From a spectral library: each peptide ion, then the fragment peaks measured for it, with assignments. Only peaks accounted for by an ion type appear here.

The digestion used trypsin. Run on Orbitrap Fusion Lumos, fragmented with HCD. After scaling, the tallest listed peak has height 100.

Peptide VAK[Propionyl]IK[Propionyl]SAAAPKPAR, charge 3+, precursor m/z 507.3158
<peaks>
143.118 (21) a2
158.092 (5) y1-NH3
171.112 (14) b2
175.118 (19) y1
226.154 (10) PK internal
256.165 (26) AK[Propionyl] internal
270.217 (30) K[Propionyl]I-CO internal
284.681 (17) y5(2+)
298.212 (23) K[Propionyl]I internal
320.200 (13) y6(2+)
326.181 (5) y3-NH3
343.208 (40) y3
355.233 (61) b3
355.719 (6) y7(2+)
369.249 (7) AK[Propionyl]I internal
385.244 (6) IK[Propionyl]S internal
391.238 (6) y8(2+)
414.233 (8) K[Propionyl]SAA internal
434.753 (30) y9(2+)
450.613 (61) y12(3+)
468.316 (5) b4
471.302 (8) y4
474.292 (17) y13(3+)
482.333 (11) K[Propionyl]IK[Propionyl] internal
517.808 (7) y10-H2O(2+)
526.813 (87) y10(2+)
568.355 (97) y5
574.350 (6) y11-H2O(2+)
583.355 (85) y11(2+)
639.392 (34) y6
675.415 (50) y12(2+)
710.430 (34) y7
781.466 (38) y8
868.498 (100) y9
1052.618 (37) y10
1165.701 (11) y11
</peaks>
Confidence: 0.90